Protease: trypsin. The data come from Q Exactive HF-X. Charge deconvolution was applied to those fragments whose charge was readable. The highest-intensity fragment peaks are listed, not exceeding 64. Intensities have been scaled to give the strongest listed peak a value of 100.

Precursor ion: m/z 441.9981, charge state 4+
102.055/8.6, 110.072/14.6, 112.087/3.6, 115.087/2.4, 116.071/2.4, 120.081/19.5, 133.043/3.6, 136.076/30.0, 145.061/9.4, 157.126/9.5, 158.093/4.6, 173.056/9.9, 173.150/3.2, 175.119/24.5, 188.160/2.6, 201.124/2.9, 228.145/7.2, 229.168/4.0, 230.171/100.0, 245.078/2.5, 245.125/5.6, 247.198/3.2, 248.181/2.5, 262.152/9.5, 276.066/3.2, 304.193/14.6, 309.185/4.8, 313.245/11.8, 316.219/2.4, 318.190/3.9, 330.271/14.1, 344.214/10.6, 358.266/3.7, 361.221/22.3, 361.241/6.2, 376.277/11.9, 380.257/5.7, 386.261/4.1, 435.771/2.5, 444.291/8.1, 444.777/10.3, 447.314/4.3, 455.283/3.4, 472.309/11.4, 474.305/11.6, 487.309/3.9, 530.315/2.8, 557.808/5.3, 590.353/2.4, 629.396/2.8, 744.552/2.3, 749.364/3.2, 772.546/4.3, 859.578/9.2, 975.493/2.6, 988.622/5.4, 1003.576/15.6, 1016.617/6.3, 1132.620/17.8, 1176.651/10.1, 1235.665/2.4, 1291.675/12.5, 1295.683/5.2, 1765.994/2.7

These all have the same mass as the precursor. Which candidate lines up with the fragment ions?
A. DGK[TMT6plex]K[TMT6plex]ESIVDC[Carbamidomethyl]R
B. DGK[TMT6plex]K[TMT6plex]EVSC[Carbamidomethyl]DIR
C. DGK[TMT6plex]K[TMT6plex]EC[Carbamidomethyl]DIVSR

Answer: C (DGK[TMT6plex]K[TMT6plex]EC[Carbamidomethyl]DIVSR).

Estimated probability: 99%
Ions assigned: y1 +R = 175.119, y2 +S = 262.152, y3 +V = 361.221, y4 +I = 474.305, y6 +C[Carbamidomethyl]D = 749.364, y8 +K[TMT6plex]E = 1235.665, b2 +DG = 173.056, b3 +K[TMT6plex] = 530.315, b4++ +K[TMT6plex] = 444.291, b5 +E = 1016.617, b6 +C[Carbamidomethyl] = 1176.651, b7 +D = 1291.675, y1-NH3 = 158.093, y2-NH3 = 245.125, a2 = 145.061, a5 = 988.622, int(GK[TMT6plex]K[TMT6plex]) = 772.546, Imm-E = 102.055, Imm-R-NH3 = 112.087, Imm-C(cam) = 133.043, tag ion = 230.171